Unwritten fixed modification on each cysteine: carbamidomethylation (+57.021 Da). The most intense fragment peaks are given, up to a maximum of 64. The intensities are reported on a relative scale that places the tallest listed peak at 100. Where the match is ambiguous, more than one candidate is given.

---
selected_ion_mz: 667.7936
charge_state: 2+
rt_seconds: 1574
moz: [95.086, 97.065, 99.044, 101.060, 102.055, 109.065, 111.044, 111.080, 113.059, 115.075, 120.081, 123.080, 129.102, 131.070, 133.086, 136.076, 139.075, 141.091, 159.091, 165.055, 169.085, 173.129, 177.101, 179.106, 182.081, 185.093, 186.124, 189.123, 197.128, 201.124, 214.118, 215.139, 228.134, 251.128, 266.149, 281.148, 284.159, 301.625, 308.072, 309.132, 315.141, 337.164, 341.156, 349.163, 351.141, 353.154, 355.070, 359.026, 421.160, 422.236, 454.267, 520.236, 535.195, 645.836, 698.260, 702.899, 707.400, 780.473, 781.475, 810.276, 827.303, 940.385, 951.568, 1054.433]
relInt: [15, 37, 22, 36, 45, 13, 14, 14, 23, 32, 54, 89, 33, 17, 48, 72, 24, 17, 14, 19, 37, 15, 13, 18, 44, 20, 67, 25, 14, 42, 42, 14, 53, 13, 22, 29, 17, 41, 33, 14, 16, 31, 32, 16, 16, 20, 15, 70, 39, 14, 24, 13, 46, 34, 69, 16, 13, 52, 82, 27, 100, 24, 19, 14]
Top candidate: M[Oxidation]CLNYEINVY
Reliability: 99%
Mods: oxidation on M1 | Elemental formula: C58H87N13O19S2 | Bonds covered: 8 of 9 | From protein: Mucin-2 (Muc2, Q80Z19) | Precursor neutral mass: 1333.573 Da
Explained peaks: 827.303: b6+ | 136.076: immonium Y | 698.260: b5+ | 535.195: b4+ | 102.055: immonium E | 182.081: y1+ | 421.160: b3+ | 308.072: b2+ | 281.148: y2+ | 810.276: b6-NH3+ | 940.385: b7+ | 1054.433: b8+ | 520.236: LNYE internal

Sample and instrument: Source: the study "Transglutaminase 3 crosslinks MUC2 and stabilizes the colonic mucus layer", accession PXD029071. The origin of the sample is Mus musculus. Recorded for this sample: strain: C57BL/6N; material: colonic mucus, MUC2 gel band; genotype: wild type. Digest: trypsin. Instrument = Q Exactive HF; fragmentation = HCD.